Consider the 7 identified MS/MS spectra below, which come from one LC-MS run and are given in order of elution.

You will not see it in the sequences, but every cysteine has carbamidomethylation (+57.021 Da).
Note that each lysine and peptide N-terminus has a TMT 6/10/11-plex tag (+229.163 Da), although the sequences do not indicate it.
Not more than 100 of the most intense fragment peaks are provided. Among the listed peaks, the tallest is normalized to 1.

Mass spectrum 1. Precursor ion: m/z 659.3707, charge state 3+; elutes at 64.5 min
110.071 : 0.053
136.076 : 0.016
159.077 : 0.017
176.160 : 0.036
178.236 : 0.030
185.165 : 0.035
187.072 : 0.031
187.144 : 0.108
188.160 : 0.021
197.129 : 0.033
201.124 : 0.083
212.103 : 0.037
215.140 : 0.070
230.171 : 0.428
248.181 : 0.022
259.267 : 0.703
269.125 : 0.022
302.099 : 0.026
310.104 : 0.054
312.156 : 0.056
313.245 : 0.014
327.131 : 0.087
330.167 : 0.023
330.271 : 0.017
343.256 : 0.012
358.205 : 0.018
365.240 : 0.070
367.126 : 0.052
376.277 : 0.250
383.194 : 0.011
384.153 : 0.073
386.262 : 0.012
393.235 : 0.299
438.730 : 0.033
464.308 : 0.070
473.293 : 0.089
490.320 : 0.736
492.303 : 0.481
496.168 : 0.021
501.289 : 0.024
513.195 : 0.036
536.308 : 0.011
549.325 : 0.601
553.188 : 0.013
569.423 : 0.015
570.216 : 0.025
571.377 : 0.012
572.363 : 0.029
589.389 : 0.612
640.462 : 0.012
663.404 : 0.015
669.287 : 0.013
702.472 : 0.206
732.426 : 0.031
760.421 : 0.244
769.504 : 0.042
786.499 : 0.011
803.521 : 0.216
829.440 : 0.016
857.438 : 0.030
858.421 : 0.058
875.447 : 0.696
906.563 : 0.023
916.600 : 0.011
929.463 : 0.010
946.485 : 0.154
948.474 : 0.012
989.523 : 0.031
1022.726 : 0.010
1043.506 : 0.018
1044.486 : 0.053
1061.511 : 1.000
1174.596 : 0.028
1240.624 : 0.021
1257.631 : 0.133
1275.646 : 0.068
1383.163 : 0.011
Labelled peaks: 376.277 is y1+ +K, 536.308 is y2+ +C, 343.256 is b1+ +I, 569.423 is b3+ +LI, 640.462 is b4+ +A, 769.504 is b5+ +E, 906.563 is b6+ +H, 760.421 is y4-H2O+, 110.071 is Imm-H, 136.076 is Imm-Y, 230.171 is tag ion
Best match: ILIAEHYEELCK (prob. 90%)
Theoretical neutral mass: 1975.0854 Da | Precursor mass error: +2.4 ppm | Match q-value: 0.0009 | Protein: Glucosamine-6-phosphate deaminase 2 (gamA, O31458) | Protein positions: 3-14
Further peaks fit a co-eluting peptide: YVGPNDADITLVNK (3+), giving 490.320 is y2+, 492.303 is b2+, 549.325 is b3+, 589.389 is y3+, 702.472 is y4+, 803.521 is y5+, 875.447 is b6+, 916.600 is y6+, 946.485 is b7+, 1061.511 is b8+, 1174.596 is b9+, 1275.646 is b10+

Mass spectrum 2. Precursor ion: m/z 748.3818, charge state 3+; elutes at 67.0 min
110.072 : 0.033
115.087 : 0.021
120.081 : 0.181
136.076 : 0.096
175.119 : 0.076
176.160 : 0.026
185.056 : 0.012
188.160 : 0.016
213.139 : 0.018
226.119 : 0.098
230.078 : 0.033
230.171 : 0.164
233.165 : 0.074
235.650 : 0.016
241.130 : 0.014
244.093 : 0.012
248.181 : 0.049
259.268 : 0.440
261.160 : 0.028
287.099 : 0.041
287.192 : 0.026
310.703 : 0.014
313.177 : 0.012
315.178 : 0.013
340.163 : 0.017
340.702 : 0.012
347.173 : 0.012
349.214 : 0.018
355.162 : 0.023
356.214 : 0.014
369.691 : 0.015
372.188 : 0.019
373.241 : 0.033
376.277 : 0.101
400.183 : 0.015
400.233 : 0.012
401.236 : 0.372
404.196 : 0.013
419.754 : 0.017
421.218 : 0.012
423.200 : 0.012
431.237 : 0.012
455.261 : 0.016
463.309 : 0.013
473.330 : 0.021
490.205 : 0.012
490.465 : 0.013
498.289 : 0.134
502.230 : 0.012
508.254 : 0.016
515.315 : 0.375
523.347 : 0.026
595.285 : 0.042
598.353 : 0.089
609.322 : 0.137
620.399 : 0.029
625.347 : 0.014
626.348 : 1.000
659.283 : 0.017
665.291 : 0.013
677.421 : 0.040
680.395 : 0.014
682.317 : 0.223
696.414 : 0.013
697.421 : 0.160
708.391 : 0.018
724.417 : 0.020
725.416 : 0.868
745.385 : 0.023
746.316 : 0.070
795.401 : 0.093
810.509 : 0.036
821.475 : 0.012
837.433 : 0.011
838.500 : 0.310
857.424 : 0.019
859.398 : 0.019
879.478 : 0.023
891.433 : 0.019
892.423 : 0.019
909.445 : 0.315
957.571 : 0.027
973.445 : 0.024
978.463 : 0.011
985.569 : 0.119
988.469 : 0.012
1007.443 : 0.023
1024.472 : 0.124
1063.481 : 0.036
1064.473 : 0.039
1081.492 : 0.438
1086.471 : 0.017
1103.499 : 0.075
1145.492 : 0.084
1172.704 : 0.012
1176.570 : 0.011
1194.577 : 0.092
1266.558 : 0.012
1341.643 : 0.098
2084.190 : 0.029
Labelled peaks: 175.119 is y1+ +R, 659.283 is y5+, 746.316 is y6+ +S, 859.398 is y7+ +I, 973.445 is y8+ +N, 287.192 is b1+ +G, 401.236 is b2+ +N, 498.289 is b3+ +P, 626.348 is b4+ +Q, 725.416 is b5+ +V, 838.500 is b6+ +I, 985.569 is b7+ +F, 421.218 is y3-CH4SO+, 508.254 is y4-CH4SO+, 595.285 is y5-CH4SO+, 682.317 is y6-CH4SO+, 795.401 is y7-CH4SO+, 909.445 is y8-CH4SO+, 609.322 is b4-NH3+, 708.391 is b5-NH3+, 821.475 is b6-NH3+, 373.241 is a2+, 598.353 is a4+, 697.421 is a5+, 810.509 is a6+, 957.571 is a7+, 226.119 is internal PQ, 233.165 is internal IF-CO, 261.160 is internal IF, 340.163 is internal NPQ, 120.081 is Imm-F, 136.076 is Imm-Y, 230.171 is tag ion
Best match: GNPQVIFIGNNISSSYM[+15.9949]R with an M+1 precursor (prob. 90%)
Theoretical neutral mass: 2241.1415 Da

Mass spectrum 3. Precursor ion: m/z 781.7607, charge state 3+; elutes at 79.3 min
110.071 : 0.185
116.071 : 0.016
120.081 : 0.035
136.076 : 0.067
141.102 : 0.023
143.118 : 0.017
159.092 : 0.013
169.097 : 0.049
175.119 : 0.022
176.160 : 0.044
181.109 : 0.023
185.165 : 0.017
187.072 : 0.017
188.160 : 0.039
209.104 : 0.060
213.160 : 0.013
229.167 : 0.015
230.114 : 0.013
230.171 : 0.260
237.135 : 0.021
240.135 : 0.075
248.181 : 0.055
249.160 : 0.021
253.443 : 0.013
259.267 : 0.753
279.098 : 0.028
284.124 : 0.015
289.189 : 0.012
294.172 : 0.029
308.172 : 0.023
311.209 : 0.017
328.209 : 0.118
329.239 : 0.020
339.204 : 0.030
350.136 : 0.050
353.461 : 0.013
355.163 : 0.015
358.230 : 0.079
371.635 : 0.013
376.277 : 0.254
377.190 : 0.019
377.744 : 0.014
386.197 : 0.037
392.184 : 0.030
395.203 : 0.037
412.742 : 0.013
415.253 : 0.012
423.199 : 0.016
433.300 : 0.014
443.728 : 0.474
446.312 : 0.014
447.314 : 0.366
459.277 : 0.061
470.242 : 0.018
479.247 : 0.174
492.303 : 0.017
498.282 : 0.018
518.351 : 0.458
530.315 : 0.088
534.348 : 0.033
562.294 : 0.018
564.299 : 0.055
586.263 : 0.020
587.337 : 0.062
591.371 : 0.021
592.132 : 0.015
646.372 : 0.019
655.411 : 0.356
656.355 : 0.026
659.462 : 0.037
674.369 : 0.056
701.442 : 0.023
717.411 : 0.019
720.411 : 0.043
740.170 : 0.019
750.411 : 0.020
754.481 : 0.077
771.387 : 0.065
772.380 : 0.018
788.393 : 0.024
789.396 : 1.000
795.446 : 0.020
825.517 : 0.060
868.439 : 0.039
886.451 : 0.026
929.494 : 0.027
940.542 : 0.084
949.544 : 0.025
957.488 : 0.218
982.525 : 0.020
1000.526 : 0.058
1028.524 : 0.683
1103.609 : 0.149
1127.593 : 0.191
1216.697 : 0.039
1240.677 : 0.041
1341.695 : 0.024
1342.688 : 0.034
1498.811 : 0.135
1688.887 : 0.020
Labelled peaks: 376.277 is y1+ +K, 447.314 is y2+ +A, 518.351 is y3+ +A, 655.411 is y4+ +H, 328.209 is y4++, 754.481 is y5+ +V, 377.744 is y5++, 825.517 is y6+ +A, 940.542 is y7+ +D, 1103.609 is y8+ +Y, 1216.697 is y9+ +I, 358.230 is b1+ +Q, 459.277 is b2+ +T, 530.315 is b3+ +A, 587.337 is b4+ +G, 674.369 is b5+ +S, 789.396 is b6+ +D, 886.451 is b7+ +P, 957.488 is b8+ +A, 1028.524 is b9+ +A, 1127.593 is b10+ +V, 1240.677 is b11+ +I, 1688.887 is b15+, 720.411 is y12-H2O++, 656.355 is b5-H2O+, 771.387 is b6-H2O+, 868.439 is b7-H2O+, 646.372 is a5+, 929.494 is a8+, 1000.526 is a9+, 141.102 is internal PA-CO, 169.097 is internal PA, 181.109 is internal HA-CO, 185.165 is internal VI-CO, 187.072 is internal DA, 209.104 is internal HA, 213.160 is internal VI, 230.114 is internal TAG, 237.135 is internal VH, 240.135 is internal PAA, 279.098 is internal YD, 284.124 is internal DPA, 308.172 is internal AVH, 339.204 is internal PAAV, 350.136 is internal YDA, 355.163 is internal DPAA, 392.184 is internal IYD, 423.199 is internal DAVH, 110.071 is Imm-H, 136.076 is Imm-Y, 230.171 is tag ion
Best match: QTAGSDPAAVIYDAVHAAK (prob. 99%)
Theoretical neutral mass: 2342.2636 Da | Precursor mass error: -1.4 ppm | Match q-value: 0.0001 | Protein: Signal recognition particle receptor FtsY (ftsY, P51835) | Protein positions: 181-199

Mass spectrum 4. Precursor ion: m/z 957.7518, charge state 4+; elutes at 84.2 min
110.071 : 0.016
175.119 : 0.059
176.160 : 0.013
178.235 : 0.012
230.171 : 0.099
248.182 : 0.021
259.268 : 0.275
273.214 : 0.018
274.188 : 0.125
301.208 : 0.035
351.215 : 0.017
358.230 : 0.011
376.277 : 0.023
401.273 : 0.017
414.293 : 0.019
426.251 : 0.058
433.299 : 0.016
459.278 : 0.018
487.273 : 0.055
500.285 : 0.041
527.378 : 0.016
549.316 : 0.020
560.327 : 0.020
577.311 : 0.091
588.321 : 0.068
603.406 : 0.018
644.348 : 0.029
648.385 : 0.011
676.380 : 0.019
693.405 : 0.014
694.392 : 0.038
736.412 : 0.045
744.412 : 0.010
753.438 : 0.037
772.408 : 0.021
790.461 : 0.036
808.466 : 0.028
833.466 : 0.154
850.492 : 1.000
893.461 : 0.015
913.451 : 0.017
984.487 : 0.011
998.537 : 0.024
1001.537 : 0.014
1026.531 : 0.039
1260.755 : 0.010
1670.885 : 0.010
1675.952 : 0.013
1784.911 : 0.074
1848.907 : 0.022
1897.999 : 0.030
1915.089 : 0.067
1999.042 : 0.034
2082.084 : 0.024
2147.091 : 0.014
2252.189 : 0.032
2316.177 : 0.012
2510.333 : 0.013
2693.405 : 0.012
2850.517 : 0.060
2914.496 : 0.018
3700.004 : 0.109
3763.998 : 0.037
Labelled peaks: 175.119 is y1+ +R, 274.188 is y2+ +V, 500.285 is y4+ +PE, 753.438 is y6+ +PR, 850.492 is y7+ +P, 301.208 is b1+ +A, 358.230 is b2+ +G, 487.273 is b3+ +E, 588.321 is b4+ +T, 772.408 is b6+ +PS, 1848.907 is b13+, 736.412 is y6-NH3+, 833.466 is y7-NH3+, 984.487 is b8-CH4SO+, 1784.911 is b13-CH4SO+, 1897.999 is b14-CH4SO+, 1999.042 is b15-CH4SO+, 2316.177 is b18-CH4SO+, 273.214 is a1+, 459.278 is a3+, 560.327 is a4+, 744.412 is a6+, 351.215 is internal PPR, 577.311 is internal PPRPE, 676.380 is internal PPRPEV, 230.171 is tag ion
Best match: AGETPSM[+15.9949]EQAEKDLTM[+15.9949]LGLSGIIDPPRPEVR (prob. 90%)
Theoretical neutral mass: 3826.9851 Da | Precursor mass error: -1.8 ppm | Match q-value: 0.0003 | Protein: Calcium-transporting ATPase (yloB, O34431) | Protein positions: 512-542

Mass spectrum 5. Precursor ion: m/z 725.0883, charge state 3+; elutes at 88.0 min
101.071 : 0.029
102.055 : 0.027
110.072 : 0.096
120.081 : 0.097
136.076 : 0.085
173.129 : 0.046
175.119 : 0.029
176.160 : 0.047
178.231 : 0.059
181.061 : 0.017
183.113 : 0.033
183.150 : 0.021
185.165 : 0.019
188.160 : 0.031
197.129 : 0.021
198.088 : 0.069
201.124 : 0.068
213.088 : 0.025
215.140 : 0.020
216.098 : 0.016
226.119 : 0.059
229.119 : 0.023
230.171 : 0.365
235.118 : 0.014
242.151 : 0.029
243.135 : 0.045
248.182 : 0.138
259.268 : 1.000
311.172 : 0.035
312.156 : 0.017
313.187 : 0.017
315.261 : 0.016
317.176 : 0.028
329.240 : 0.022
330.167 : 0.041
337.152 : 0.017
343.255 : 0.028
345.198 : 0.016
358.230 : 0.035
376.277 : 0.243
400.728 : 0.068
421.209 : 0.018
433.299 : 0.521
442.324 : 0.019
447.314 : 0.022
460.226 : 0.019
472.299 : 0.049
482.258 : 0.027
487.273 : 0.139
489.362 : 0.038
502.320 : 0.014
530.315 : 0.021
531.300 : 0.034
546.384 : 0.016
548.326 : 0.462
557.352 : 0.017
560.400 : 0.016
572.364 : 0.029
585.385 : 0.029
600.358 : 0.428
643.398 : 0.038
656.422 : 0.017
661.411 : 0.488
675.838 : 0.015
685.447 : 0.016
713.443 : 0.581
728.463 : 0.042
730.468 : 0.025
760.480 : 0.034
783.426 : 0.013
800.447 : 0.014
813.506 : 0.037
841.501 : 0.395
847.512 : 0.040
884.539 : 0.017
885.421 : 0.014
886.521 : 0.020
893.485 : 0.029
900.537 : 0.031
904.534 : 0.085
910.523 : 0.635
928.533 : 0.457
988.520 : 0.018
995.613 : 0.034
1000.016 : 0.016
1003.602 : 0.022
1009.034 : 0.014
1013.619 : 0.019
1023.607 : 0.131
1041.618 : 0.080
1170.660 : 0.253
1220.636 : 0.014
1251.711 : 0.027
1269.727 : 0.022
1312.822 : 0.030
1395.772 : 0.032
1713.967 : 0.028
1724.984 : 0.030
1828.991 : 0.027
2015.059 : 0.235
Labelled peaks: 376.277 is y1+ +K, 433.299 is y2+ +G, 548.326 is y3+ +D, 661.411 is y4+ +L, 760.480 is y5+ +V, 847.512 is y6+ +S, 904.534 is y7+ +G, 1003.602 is y8+ +V, 358.230 is b1+ +Q, 487.273 is b2+ +E, 600.358 is b3+ +L, 713.443 is b4+ +L, 841.501 is b5+ +Q, 928.533 is b6+ +S, 1041.618 is b7+ +L, 1170.660 is b8+ +E, 1269.727 is b9+ +V, 530.315 is y3-H2O+, 531.300 is y3-NH3+, 643.398 is y4-H2O+, 886.521 is y7-H2O+, 910.523 is b6-H2O+, 1023.607 is b7-H2O+, 1251.711 is b9-H2O+, 1395.772 is b11-H2O+, 572.364 is a3+, 685.447 is a4+, 813.506 is a5+, 900.537 is a6+, 1013.619 is a7+, 173.129 is internal SL-CO, 183.113 is internal SL-H2O, 198.088 is internal QS-H2O, 201.124 is internal SL, 215.140 is internal EL-CO, 216.098 is internal QS, 229.119 is internal EV, 242.151 is internal LQ, 243.135 is internal EL, 312.156 is internal SLE-H2O, 330.167 is internal SLE, 101.071 is Imm-Q, 102.055 is Imm-E, 230.171 is tag ion
Best match: QELLQSLEVGSVLDGK (prob. 99%)
Theoretical neutral mass: 2172.2407 Da | Precursor mass error: +1.1 ppm | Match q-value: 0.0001 | Protein: Small ribosomal subunit protein bS1 homolog (ypfD, P38494) | Protein positions: 179-194

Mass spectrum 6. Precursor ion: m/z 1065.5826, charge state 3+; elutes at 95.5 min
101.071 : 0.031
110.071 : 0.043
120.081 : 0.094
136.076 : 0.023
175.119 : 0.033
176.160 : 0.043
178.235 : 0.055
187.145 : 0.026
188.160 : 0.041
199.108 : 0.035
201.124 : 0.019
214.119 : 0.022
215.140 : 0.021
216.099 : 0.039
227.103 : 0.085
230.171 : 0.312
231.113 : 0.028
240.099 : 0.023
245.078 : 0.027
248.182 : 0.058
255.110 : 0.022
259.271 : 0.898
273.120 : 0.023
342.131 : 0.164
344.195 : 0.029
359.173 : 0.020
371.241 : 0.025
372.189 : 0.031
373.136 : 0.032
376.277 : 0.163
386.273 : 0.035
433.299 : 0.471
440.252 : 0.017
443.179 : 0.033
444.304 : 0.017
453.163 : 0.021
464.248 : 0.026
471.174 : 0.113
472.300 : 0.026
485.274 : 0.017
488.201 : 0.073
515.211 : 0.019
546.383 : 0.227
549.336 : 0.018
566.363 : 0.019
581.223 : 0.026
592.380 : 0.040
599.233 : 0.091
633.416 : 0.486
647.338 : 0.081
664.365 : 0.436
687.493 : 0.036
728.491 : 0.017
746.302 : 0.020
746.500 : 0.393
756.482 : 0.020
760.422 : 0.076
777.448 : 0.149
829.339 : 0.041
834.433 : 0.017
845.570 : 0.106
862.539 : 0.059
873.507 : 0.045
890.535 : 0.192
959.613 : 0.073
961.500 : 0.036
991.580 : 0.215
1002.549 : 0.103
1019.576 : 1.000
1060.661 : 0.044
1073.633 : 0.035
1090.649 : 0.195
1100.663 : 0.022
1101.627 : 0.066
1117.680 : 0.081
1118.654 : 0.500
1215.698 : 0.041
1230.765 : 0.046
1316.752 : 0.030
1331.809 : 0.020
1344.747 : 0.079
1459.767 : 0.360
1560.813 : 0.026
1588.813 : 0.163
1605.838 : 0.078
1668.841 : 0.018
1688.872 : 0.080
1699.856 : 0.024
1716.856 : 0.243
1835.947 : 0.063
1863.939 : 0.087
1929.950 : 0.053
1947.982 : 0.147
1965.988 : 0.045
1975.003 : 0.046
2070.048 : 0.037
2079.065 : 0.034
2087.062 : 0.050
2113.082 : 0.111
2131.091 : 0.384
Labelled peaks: 376.277 is y1+ +K, 433.299 is y2+ +G, 546.383 is y3+ +I, 633.416 is y4+ +S, 746.500 is y5+ +L, 845.570 is y6+ +V, 959.613 is y7+ +N, 1060.661 is y8+ +T, 1117.680 is y9+ +G, 1230.765 is y10+ +L, 1331.809 is y11+ +T, 386.273 is b1+ +R, 549.336 is b2+ +Y, 664.365 is b3+ +D, 777.448 is b4+ +L, 890.535 is b5+ +I, 1019.576 is b6+ +E, 1118.654 is b7+ +V, 1215.698 is b8+ +P, 1344.747 is b9+ +E, 1459.767 is b10+ +D, 1588.813 is b11+ +E, 1716.856 is b12+ +Q, 1863.939 is b13+ +F, 728.491 is y5-H2O+, 1100.663 is y9-NH3+, 647.338 is b3-NH3+, 760.422 is b4-NH3+, 873.507 is b5-NH3+, 1002.549 is b6-NH3+, 1101.627 is b7-NH3+, 1699.856 is b12-NH3+, 862.539 is a5+, 991.580 is a6+, 1090.649 is a7+, 1316.752 is a9+, 1560.813 is a11+, 1688.872 is a12+, 1835.947 is a13+, 187.145 is internal TL-CO, 199.108 is internal PE-CO, 201.124 is internal LS, 214.119 is internal NV, 215.140 is internal TL, 216.099 is internal TN, 227.103 is internal PE, 245.078 is internal ED, 255.110 is internal GTN-H2O, 273.120 is internal GTN, 342.131 is internal PED, 372.189 is internal GTNV, 373.136 is internal DEQ, 471.174 is internal PEDE, 599.233 is internal PEDEQ, 746.302 is internal PEDEQF, 101.071 is Imm-Q, 120.081 is Imm-F, 136.076 is Imm-Y, 230.171 is tag ion
Best match: RYDLIEVPEDEQFTLGTNVLSIGK (prob. 99%)
Theoretical neutral mass: 3193.7276 Da | Precursor mass error: -0.5 ppm | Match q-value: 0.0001 | Protein: Uncharacterized protein YkgA (ykgA, O34497) | Protein positions: 214-237

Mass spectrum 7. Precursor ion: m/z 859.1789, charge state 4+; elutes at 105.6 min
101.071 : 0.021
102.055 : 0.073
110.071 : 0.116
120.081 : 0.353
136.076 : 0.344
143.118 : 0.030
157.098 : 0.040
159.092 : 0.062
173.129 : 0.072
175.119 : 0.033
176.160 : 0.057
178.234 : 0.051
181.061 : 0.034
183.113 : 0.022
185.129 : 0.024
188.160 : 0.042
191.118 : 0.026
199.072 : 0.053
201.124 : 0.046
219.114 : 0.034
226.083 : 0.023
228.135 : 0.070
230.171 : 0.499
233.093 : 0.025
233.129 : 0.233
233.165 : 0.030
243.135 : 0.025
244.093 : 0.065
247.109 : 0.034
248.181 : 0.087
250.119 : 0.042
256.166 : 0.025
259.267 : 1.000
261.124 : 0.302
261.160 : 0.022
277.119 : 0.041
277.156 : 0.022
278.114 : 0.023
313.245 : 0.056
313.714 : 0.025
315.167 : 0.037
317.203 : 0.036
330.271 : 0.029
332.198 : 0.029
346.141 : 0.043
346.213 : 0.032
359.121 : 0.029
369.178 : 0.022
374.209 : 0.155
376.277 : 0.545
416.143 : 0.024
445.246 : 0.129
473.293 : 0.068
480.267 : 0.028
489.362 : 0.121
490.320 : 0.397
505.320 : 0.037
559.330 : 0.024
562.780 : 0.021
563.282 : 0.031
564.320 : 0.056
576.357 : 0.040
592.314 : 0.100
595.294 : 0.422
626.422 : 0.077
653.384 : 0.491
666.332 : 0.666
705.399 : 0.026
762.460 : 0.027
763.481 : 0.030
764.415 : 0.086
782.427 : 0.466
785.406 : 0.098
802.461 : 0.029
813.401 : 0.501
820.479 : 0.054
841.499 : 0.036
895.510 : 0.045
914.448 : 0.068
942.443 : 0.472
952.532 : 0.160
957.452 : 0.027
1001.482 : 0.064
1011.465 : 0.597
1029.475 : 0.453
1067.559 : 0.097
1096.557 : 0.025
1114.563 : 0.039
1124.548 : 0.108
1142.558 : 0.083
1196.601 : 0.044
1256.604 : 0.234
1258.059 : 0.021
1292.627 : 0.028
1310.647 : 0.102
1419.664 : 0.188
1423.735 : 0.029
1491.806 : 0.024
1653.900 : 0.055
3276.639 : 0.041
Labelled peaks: 376.277 is y1+ +K, 490.320 is y2+ +N, 653.384 is y3+ +Y, 782.427 is y4+ +E, 895.510 is y5+ +I, 952.532 is y6+ +G, 1067.559 is y7+ +D, 1196.601 is y8+ +E, 1310.647 is y9+ +N, 1423.735 is y10+ +I, 317.203 is b1+ +S, 480.267 is b2+ +Y, 595.294 is b3+ +D, 666.332 is b4+ +A, 813.401 is b5+ +F, 942.443 is b6+ +E, 1029.475 is b7+ +S, 1142.558 is b8+ +I, 1256.604 is b9+ +N, 1419.664 is b10+ +Y, 473.293 is y2-NH3+, 764.415 is y4-H2O+, 1292.627 is y9-H2O+, 1011.465 is b7-H2O+, 1124.548 is b8-H2O+, 785.406 is a5+, 914.448 is a6+, 1001.482 is a7+, 1114.563 is a8+, 173.129 is internal SI-CO, 183.113 is internal SI-H2O, 185.129 is internal IA, 191.118 is internal AF-CO, 201.124 is internal SI, 219.114 is internal AF, 226.083 is internal NE-H2O, 228.135 is internal IN, 233.129 is internal YP-CO, 233.165 is internal FI-CO, 243.135 is internal IE, 244.093 is internal NE, 250.119 is internal NY-CO, 261.124 is internal YP, 261.160 is internal FI, 277.119 is internal FE, 277.156 is internal YI, 278.114 is internal NY, 315.167 is internal SIN, 332.198 is internal IAF, 359.121 is internal NED, 374.209 is internal PYI, 416.143 is internal NEDG, 445.246 is internal PYIA, 592.314 is internal PYIAF, 705.399 is internal PYIAFI, 102.055 is Imm-E, 120.081 is Imm-F, 136.076 is Imm-Y, 230.171 is tag ion
Best match: SYDAFESINYPYIAFINEDGIEYNK (prob. 99%)
Theoretical neutral mass: 3432.6807 Da | Precursor mass error: +1.7 ppm | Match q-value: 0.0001 | Protein: L-asparaginase 1 (ansA, P26900) | Protein positions: 161-185

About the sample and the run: Source species: Bacillus subtilis PY79. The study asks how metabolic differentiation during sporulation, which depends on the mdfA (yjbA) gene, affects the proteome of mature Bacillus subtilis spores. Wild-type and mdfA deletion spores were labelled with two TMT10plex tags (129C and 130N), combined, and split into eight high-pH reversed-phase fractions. Conditions of this sample: strain: PY79; material: mature spores; extract: high pH reversed-phase peptide fraction; fraction: 4. The peptides result from digestion with trypsin. Data acquired on Orbitrap Fusion.